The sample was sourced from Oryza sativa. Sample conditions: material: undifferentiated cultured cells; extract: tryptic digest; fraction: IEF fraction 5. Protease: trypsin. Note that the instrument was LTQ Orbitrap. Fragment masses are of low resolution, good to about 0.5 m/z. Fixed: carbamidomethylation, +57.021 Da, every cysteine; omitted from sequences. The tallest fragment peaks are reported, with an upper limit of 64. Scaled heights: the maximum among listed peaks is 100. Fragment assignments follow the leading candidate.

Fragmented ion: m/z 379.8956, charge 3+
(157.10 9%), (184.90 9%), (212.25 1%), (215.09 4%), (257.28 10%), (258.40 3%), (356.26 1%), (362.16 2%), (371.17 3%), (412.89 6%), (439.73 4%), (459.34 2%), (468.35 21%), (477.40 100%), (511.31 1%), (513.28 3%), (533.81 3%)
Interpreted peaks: 477.40 y8++ | 468.35 y8-H2O++ | 184.90 b2 | 157.10 a2 | 412.89 y7++ | 533.81 y9++
Best hit: AIELTVHQVK
How sure: 0.99
Competing matches: none close
Modifications: none
Elemental formula: C51H88N14O15
Theoretical neutral mass: 1136.6554 Da
Backbone bonds with an ion: 3 of 9
Species: Oryza sativa
Stretches of unproven order: L4-K10